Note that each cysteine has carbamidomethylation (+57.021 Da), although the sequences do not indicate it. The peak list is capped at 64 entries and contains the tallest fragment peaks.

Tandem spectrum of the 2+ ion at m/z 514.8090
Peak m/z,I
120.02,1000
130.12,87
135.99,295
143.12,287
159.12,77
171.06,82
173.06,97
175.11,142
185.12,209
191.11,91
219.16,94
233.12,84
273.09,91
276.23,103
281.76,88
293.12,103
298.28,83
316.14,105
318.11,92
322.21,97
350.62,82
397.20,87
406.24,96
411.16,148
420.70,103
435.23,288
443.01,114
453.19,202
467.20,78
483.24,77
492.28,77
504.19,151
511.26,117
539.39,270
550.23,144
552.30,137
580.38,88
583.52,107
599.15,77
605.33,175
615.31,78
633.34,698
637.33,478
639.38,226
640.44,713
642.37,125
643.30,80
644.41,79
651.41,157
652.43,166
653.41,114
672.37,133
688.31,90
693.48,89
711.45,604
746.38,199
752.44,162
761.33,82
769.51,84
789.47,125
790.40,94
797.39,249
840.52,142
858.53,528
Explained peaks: 120.02 is immonium F; 143.12 is a2; 171.06 is b2; 185.12 is y1; 298.28 is y2; 318.11 is b3; 411.16 is y3; 539.39 is y4; 640.44 is y5; 693.48 is y6-H2O; 711.45 is y6; 840.52 is y7-H2O; 858.53 is y7
Likeliest peptide: GLFATQLIR(+10.01)
P(correct): 0.99
Mods: a heavy SILAC label on R9
Molecular formula: C41[13C]6H79N9[15N]4O12
Bonds covered: 7 of 8
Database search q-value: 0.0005
Taxon: Homo sapiens
Neutral mass: 1027.603 Da

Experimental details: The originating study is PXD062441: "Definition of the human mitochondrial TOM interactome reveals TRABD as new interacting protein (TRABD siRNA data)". The sample originates from Homo sapiens. The study maps the human mitochondrial TOM complex interactome and identifies TRABD as a new interactor. In this dataset, HEK293 cells were treated with TRABD siRNA or non-targeting siRNA, SILAC labelled, and lysates were mixed to measure the effect of TRABD knockdown on the cellular proteome, in four biological replicates with a label switch. Sample conditions: strain: HEK293 Flp-In T-REx; material: whole cell lysate; medium: SILAC DMEM high glucose with 10% dialyzed FBS; time: 72 h after siRNA transfection; silac mix: TRABD siRNA versus non-targeting siRNA. The protease used was trypsin. These are HCD spectra acquired on Orbitrap Ascend. Expect fragment mass errors of up to 0.5 m/z.